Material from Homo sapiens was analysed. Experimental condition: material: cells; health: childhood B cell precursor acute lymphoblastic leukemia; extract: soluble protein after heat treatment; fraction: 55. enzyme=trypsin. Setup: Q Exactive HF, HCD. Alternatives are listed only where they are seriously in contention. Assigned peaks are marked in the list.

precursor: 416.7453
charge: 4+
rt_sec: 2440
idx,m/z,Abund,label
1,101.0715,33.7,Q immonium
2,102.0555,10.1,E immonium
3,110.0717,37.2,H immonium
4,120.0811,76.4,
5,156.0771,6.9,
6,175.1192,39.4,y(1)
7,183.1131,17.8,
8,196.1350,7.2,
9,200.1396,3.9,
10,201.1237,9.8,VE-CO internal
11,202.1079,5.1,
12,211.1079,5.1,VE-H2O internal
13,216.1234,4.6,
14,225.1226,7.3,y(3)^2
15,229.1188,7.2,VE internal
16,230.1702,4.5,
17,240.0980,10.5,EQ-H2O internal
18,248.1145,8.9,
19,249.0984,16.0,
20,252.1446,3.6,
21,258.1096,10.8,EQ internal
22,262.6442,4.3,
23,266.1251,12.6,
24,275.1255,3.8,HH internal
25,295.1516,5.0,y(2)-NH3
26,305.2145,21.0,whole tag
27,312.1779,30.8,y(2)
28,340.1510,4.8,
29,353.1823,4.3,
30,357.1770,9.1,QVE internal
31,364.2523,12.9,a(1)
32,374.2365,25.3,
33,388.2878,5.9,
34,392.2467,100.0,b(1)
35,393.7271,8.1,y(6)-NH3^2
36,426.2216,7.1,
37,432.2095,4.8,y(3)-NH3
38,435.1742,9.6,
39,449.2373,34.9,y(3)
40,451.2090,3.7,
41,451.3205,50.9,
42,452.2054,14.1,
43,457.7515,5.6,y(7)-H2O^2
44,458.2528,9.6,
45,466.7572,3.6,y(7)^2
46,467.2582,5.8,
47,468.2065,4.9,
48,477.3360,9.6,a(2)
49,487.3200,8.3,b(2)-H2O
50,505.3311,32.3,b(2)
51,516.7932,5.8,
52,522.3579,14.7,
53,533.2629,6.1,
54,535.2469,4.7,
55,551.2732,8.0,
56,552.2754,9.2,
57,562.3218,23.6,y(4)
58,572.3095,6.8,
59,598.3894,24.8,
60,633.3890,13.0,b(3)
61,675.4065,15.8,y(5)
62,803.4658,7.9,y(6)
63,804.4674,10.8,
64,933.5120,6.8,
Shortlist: {"(tmtpro)-SLQVEQLLHHR": "near certain, 99%"}
Molecular formula: C67[13C]7H123N21[15N]2O20
Precursor mass error: +1.8 ppm
Matched intensity: 56%
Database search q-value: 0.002
Organism: Homo sapiens
Specificity: one end was not made by the enzyme